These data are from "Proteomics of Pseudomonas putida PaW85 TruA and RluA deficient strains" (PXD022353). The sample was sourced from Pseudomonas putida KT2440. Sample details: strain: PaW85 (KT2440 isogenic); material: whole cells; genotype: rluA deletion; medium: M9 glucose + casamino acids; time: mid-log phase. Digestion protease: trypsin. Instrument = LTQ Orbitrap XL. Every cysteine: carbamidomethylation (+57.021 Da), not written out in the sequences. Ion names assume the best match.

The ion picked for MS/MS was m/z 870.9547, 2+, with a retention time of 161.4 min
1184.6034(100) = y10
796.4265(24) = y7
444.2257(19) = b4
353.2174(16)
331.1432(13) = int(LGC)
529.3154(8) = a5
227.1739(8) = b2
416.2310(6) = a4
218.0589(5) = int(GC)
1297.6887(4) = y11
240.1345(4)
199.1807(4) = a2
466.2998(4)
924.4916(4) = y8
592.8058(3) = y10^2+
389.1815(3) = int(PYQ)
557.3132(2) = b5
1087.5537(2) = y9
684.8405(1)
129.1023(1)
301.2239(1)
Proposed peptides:
  LLGCIPYQPELNAPR (strong)
Modifications: only the fixed ones
Elemental formula: C78H125N21O22S
Calculated monoisotopic mass: 1739.9029 Da
Share of listed intensity explained: 88%
Bonds covered: 6 of 14
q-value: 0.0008
Source protein: Phosphate acetyltransferase (pta, Q88PS4)
Residues: 200-214
Protein's organism: Pseudomonas putida
Observed mass: 1739.895 Da
Residues the ladder does not order: G3-C4, P9-R15